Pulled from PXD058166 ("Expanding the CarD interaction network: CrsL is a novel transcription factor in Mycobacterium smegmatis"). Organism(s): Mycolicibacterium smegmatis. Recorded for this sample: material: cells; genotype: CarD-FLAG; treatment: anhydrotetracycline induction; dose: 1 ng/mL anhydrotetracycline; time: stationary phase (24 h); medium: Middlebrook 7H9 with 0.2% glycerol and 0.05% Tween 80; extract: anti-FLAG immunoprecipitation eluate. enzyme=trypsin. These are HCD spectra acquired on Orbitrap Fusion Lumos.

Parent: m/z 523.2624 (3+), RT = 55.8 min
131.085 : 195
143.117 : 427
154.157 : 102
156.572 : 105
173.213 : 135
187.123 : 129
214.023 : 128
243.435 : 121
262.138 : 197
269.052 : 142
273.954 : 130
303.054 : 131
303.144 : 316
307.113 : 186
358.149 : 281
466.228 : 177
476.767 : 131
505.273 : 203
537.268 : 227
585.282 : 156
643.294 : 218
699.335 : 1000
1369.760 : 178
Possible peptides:
1. GLLDRFAEEAGFDK (probable)
Formula: C70H106N18O23
Theoretical neutral mass: 1566.7678 Da
Error: -1.6 ppm
Bond coverage: 5 of 13
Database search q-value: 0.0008
Organism: Mycolicibacterium smegmatis
Order not shown by the fragments: G1-L2, L3-D4, R5-E9, G11-F12, D13-K14
Fragment assignments: [(143.12, "a2"), (262.14, "y2"), (466.23, "y4"), (537.27, "y5"), (585.28, "y10^2"), (699.34, "y12^2")]